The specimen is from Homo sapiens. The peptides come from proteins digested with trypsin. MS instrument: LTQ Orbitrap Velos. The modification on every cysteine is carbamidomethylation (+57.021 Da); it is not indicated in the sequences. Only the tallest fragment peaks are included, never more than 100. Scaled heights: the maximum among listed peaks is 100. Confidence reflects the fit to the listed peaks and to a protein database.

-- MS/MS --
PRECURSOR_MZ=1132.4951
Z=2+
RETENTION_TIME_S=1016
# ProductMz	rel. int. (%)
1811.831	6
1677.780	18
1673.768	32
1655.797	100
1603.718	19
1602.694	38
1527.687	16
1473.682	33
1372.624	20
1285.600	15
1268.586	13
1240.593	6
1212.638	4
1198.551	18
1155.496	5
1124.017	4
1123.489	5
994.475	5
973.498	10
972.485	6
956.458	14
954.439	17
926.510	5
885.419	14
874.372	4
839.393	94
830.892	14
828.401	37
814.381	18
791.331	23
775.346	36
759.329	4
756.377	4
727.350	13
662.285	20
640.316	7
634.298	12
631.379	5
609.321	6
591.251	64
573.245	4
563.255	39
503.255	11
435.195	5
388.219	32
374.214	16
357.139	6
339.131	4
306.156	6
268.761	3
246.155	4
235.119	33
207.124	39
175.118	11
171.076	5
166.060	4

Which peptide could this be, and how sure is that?
[Gln->pyro-Glu]-QSGTPHAETSSGGQAASSHEQAR (0.99)

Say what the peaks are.
a2 at 171.076, y1 at 175.118, int(PH-CO) at 207.124, int(PH) at 235.119, y2 at 246.155, int(PHA) at 306.156, b4-H2O at 339.131, b4 at 357.139, y3 at 374.214, int(PHAE) at 435.195, y4 at 503.255, a6 at 563.255, b6-H2O at 573.245, b6 at 591.251, y13-H2O^2 at 634.298, y5 at 640.316, b7 at 662.285, y6 at 727.350, b8 at 791.331, y7 at 814.381, b9-H2O at 874.372, y8 at 885.419, y19^2 at 954.439, y9 at 956.458, prec-H2O^2 at 1123.489, y12 at 1198.551, y13-NH3 at 1268.586, y13 at 1285.600, y14 at 1372.624, y15 at 1473.682, y16 at 1602.694, y17 at 1673.768

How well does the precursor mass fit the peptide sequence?
The m/z should be 1132.4998 in theory, so the error is -4.1 ppm.